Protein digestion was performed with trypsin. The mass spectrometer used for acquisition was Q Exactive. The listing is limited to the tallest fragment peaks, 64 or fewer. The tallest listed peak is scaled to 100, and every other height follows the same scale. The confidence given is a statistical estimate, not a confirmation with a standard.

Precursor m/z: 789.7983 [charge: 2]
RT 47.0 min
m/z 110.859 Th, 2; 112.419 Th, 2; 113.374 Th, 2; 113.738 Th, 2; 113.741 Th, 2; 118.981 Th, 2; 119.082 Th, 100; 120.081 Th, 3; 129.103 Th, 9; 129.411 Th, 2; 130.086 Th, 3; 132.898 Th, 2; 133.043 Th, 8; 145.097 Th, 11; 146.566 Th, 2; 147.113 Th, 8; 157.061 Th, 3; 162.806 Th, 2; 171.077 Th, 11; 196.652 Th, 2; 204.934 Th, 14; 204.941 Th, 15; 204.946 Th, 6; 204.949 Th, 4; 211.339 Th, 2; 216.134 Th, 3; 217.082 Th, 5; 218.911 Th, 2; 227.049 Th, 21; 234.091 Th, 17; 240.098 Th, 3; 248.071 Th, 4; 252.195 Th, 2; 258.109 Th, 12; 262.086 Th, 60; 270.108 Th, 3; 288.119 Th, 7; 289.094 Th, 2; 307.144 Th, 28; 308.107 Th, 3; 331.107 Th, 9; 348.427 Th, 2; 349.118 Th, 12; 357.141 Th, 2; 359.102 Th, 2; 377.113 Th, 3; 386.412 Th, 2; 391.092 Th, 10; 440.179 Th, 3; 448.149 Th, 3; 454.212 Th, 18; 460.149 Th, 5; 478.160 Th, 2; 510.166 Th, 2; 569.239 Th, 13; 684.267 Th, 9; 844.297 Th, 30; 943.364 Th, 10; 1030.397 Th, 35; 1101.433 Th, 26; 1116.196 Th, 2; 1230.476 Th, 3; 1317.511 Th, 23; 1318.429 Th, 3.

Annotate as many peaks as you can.
120.08 (Imm-F), 129.10 (y1-H2O), 130.09 (y1-NH3), 133.04 (Imm-C(cam)), 147.11 (y1), 217.08 (int. SE), 234.09 (a2), 248.07 (int. C(+57.02)S), 262.09 (b2), 270.11 (int. SEA-H2O), 288.12 (int. SEA), 307.14 (y2), 308.11 (int. FC(+57.02)), 331.11 (b3-H2O), 349.12 (b3), 359.10 (int. C(+57.02)SE-H2O), 377.11 (int. C(+57.02)SE), 391.09 (int. C(+57.02)DD), 448.15 (int. C(+57.02)SEA), 454.21 (y3), 460.15 (b4-H2O), 478.16 (b4), 569.24 (y4), 684.27 (y5), 844.30 (y6), 943.36 (y7), 1030.40 (y8), 1101.43 (y9), 1230.48 (y10), 1317.51 (y11)

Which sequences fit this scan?
TC(+57.02)SEASVC(+57.02)DDFC(+57.02)K
Confidence in the match: 99%

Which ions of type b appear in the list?
b2, b3 and b4.

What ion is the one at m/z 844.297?
You are looking at y6 at m/z 844.297, which corresponds to the last 6 residues (CDDFCK), charge 1+.